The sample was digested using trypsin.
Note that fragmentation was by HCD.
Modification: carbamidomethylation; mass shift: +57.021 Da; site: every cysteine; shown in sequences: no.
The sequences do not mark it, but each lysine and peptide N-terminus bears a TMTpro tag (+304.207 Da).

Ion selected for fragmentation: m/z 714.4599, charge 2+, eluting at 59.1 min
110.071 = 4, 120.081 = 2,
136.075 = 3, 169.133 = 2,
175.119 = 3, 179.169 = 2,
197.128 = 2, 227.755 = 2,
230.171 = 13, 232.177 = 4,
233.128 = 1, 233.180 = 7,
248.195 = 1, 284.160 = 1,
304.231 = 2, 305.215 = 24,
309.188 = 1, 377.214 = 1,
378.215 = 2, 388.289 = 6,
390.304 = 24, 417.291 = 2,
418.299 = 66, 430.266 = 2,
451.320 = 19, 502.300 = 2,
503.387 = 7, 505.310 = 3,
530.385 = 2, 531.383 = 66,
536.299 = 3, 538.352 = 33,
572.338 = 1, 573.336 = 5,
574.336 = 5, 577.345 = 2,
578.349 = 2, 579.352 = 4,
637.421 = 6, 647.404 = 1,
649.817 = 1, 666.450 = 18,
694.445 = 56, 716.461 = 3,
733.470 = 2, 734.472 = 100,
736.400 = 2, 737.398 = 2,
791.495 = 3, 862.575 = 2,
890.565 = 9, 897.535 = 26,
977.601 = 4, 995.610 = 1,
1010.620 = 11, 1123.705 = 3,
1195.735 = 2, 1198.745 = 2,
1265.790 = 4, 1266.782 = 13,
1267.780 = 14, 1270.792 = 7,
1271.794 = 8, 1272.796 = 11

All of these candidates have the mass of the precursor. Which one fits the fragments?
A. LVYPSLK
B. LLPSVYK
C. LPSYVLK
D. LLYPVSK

The answer is LLYPVSK, option D.

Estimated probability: 0.99
Interpreted peaks: 136.075 imm Y; 169.133 internal PV-CO; 197.128 internal PV; 284.160 internal PVS; 305.215 cleaved tag; 390.304 a1; 418.299 b1; 451.320 y1; 503.387 a2; 531.383 b2; 538.352 y2; 637.421 y3; 666.450 a3; 694.445 b3; 716.461 y4-H2O; 734.472 y4; 791.495 b4; 862.575 a5; 890.565 b5; 897.535 y5; 977.601 b6; 1010.620 y6